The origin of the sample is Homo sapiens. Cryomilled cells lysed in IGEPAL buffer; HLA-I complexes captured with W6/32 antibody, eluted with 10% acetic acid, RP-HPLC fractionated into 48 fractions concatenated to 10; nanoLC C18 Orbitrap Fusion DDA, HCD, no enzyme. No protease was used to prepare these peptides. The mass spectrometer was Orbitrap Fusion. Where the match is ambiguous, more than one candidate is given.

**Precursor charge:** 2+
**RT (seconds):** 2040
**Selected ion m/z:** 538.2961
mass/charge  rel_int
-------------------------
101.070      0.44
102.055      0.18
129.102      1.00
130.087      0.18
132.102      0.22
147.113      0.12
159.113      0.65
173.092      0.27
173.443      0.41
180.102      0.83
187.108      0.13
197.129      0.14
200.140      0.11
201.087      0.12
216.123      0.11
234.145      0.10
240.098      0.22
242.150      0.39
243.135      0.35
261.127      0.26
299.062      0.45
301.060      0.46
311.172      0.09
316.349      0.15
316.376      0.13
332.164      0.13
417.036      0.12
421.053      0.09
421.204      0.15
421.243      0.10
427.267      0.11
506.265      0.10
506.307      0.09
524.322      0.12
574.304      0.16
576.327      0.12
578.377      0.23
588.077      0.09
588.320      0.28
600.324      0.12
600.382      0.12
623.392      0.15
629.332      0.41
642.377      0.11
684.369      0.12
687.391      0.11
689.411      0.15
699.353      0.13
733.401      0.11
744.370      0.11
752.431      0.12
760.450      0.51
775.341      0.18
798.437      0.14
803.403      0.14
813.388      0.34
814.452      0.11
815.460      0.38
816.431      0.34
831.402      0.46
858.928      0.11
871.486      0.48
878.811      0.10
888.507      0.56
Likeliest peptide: IM(+15.99)AKQVEQL 90%
Modified residues: oxidation on M2
Intensity explained: 25%
Bonds covered: 6 of 8
Protein match: Eukaryotic translation initiation factor 3 subunit A (EIF3A, Q14152)
Location: 669-677
Species: Homo sapiens
Neutral mass: 1074.578 Da
Order not shown by the fragments: I1-M2, K4-Q5
Identified fragments:
101.07	Q immonium
242.15	y2-H2O+
815.46	y7+
243.14	y2-NH3+
816.43	b7+
588.32	b5+
261.13	b2+
132.10	y1+
102.06	E immonium
623.39	b6-CH4SO+
197.13	b2-CH4SO+
798.44	y7-NH3+
332.16	b3+
752.43	b7-CH4SO+
524.32	b5-CH4SO+
687.39	b6+